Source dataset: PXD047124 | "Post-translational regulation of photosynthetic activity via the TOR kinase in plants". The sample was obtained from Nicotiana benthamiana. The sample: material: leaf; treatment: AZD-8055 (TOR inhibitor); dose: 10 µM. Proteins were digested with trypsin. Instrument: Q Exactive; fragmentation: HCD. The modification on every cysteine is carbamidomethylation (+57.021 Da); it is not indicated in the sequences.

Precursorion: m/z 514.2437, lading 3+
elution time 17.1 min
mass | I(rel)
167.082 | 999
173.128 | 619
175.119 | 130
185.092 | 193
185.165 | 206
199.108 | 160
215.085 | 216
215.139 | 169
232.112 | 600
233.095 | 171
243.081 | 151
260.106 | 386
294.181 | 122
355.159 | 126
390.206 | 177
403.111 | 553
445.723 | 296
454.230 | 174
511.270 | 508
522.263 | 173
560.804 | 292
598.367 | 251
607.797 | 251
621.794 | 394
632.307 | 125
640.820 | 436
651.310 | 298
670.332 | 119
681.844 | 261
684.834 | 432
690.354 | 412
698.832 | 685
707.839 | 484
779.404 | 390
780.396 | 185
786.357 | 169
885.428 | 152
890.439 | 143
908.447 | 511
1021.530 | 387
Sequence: EMCVIEKENNFK, 99%
Modified residues: only the fixed ones
Molecular formula: C65H105N17O22S2
Precursor error: +2.0 ppm
Bond coverage: 8 of 11
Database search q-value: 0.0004
Observed mass: 1539.709 Da
Matched peaks: 294.181 y2, 522.263 y4, 651.310 y5, 779.404 y6, 390.206 y6^2, 908.447 y7, 1021.530 y8, 511.270 y8^2, 560.804 y9^2, 640.820 y10^2, 890.439 y7-18, 445.723 y7-18^2, 632.307 y10-17^2, 243.081 b2-18, 403.111 b3-18, 233.095 a2